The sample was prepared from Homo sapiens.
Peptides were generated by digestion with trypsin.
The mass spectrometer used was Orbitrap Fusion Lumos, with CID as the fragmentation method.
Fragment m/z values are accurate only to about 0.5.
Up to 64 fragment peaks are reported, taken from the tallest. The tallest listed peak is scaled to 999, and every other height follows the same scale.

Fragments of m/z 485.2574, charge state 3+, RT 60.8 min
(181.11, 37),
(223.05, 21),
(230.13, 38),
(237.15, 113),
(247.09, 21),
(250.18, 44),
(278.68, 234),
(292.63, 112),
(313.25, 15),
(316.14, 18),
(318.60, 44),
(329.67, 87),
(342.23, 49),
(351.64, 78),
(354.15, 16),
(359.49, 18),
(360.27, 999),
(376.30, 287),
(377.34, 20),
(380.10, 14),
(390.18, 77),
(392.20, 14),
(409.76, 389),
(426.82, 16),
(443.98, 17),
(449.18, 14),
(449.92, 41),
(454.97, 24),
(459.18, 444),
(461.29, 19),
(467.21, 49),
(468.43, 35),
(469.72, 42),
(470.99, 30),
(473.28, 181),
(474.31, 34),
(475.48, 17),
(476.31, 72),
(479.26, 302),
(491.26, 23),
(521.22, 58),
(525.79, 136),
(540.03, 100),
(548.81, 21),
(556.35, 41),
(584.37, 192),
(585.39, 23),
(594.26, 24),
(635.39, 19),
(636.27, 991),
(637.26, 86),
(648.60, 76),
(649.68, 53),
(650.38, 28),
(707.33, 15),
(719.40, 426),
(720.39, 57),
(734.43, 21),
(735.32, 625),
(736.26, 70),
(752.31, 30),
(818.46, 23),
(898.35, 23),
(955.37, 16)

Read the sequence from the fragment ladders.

From precursor m/z 485.2574 and charge 3+, the neutral mass comes to 1452.750 Da.

y series read C-terminus first; origin at water plus a proton (19.018):
y1 376.30: +357.28 = K(+229.16)
y2 473.28: +96.98 = P
y ion 556.35: +83.07 = a gap of unknown composition
y ion 719.40: +163.05 = Y
y ion 818.46: +99.06 = V
MH+ exceeds the last y ion by 635.30, corresponding to a gap of unknown composition

b series, N-terminal end first, starting from the mass of a proton (1.007):
b1 390.18: +389.17 = C(+57.02) with the terminal +229.16
b2 521.22: +131.04 = M
b3 636.27: +115.05 = D
b4 735.32: +99.05 = V
b5 898.35: +163.03 = Y
Beyond the last b ion, up to the whole peptide (MH+, less water): 537.40 = a gap of unknown composition

Combined: (+229.16)-C(+57.02)MDVY[83.07]PK(+229.16). These steps give only the mass of each gap.

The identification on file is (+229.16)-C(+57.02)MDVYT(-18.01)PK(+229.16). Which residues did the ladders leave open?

83.07 = T(-18.01) (calculated 83.037)
Calculated mass 1452.751 Da; observed 1452.750 Da.

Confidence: fairly confident
Annotation: 237.15 is y(2) 2+, 278.68 is y(3) 2+, 360.27 is y(4) 2+, 376.30 is y(1), 377.34 is y(1) iso1, 390.18 is b(1), 409.76 is y(5) 2+, 467.21 is y(6) 2+, 473.28 is y(2), 474.31 is y(2) iso1, 479.26 is parent-H2O 3+, 491.26 is b(6) 2+, 521.22 is b(2), 540.03 is b(7) 2+, 556.35 is y(3), 636.27 is b(3), 637.26 is b(3) iso1, 719.40 is y(4), 720.39 is y(4) iso1, 735.32 is b(4), 736.26 is b(4) iso1, 818.46 is y(5), 898.35 is b(5)